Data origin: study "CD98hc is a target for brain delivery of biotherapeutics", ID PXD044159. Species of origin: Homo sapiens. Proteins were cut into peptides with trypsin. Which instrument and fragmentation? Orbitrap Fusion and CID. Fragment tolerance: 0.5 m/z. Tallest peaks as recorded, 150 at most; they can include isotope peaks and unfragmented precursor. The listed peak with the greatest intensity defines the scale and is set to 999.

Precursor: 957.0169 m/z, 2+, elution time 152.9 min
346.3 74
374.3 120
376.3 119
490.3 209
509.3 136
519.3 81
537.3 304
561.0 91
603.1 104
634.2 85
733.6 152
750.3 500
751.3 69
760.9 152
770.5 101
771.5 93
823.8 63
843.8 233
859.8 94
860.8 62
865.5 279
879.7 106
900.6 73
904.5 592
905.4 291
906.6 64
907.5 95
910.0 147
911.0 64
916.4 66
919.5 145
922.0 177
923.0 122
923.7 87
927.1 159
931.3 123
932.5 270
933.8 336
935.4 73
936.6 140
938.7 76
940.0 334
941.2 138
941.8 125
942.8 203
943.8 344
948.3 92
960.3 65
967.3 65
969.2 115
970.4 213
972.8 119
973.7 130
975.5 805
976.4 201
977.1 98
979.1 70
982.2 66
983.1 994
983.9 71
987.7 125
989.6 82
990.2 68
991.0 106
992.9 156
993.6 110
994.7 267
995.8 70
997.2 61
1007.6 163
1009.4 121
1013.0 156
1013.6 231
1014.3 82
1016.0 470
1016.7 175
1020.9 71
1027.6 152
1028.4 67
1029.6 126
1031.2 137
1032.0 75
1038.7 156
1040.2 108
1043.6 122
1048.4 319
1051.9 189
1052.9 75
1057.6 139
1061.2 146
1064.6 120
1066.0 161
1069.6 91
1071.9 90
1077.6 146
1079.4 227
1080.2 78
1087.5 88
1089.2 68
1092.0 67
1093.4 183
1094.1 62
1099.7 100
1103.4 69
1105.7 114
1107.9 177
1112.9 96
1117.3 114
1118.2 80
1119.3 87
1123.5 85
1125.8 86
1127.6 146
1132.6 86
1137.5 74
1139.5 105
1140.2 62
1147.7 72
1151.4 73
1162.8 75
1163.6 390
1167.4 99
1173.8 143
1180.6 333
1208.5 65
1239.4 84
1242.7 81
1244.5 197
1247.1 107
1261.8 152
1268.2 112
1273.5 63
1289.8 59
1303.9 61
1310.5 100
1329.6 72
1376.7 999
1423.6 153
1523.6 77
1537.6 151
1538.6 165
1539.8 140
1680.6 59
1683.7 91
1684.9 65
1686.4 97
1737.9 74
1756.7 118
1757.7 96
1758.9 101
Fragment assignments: 346.3 a2, 374.3 b2, 376.3 y1, 490.3 y2, 509.3 a3, 519.3 b3-H2O, 537.3 b3, 750.3 y4, 751.3 y4 isotope, 770.5 y10++, 865.5 y5, 919.5 b6, 1048.4 b7, 1163.6 b8, 1180.6 y7, 1310.5 b9, 1376.7 y9, 1539.8 y10
Putative peptide: [+229.1629]-GSYPVWEDFINK[+229.1629] (confidence 0.99)
Chemical formula: C85[13C]8H135N17[15N]2O24
Monoisotopic mass: 1912.0136 Da
Error: +2.9 ppm
Intensity explained: 20%
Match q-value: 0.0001
Protein: Protein MTSS 1 (MTSS1, O43312)
Precursor neutral mass: 1912.019 Da
Residues whose order the peaks leave open: G1-S2, P4-V5